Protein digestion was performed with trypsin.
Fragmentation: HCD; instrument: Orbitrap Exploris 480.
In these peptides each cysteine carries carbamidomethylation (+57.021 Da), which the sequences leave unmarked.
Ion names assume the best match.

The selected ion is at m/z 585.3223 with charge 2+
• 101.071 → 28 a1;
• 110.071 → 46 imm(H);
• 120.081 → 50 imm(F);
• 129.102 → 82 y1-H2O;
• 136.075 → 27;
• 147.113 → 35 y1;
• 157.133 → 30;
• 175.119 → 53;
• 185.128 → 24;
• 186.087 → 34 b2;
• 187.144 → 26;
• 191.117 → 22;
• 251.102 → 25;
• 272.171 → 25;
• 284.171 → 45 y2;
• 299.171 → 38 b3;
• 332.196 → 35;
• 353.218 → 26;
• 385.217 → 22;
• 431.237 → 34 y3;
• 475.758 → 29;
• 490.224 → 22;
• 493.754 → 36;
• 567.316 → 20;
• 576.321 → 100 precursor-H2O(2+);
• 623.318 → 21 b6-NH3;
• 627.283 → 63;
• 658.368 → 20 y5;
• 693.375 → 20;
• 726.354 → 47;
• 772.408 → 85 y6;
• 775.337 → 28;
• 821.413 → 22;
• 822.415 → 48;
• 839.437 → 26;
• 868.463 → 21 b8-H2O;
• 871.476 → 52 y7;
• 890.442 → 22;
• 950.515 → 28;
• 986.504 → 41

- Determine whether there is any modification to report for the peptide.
  No modifications to list.

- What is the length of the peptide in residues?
  The peptide has 10 residues.

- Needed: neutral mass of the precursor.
  Evaluating 2 × (m/z − 1.00728) gives 1168.630 Da.

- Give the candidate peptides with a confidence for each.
  QGLVNQVFHK (confidence 0.99)

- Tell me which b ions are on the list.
  b2 and b3.